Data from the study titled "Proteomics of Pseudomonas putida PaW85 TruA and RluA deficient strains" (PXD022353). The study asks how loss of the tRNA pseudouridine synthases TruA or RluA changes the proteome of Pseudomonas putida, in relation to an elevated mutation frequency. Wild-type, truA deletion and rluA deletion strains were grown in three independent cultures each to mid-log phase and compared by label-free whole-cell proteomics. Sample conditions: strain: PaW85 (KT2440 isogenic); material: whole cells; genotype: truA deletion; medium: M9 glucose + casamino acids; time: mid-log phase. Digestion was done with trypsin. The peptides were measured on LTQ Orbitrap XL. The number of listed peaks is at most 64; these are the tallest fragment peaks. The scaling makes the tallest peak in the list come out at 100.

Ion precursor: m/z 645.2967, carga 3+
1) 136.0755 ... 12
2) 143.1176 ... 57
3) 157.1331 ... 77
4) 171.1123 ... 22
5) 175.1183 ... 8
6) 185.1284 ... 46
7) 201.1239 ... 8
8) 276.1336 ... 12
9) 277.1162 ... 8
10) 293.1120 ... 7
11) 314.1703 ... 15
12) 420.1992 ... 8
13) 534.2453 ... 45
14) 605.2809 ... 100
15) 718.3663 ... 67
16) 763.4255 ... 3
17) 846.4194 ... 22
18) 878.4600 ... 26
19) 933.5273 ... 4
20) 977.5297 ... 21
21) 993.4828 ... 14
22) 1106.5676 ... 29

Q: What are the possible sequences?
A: AVSDFEYEFQLANMNR
Confidence in the match: almost certain, 99%
Next best: none found

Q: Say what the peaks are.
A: y1 = 175.1183, y3 = 420.1992, y4 = 534.2453, y5 = 605.2809, y6 = 718.3663, y7 = 846.4194, y8 = 993.4828, b2 = 171.1123, a2 = 143.1176, int. FQ = 276.1336, int. FE = 277.1162, int. EY = 293.1120, Imm-Y = 136.0755
Looks chimeric with: AIEVDFADVLAK [z=2] - b2 = 185.1284, b3 = 314.1703, y8 = 878.4600, y9 = 977.5297, y10 = 1106.5676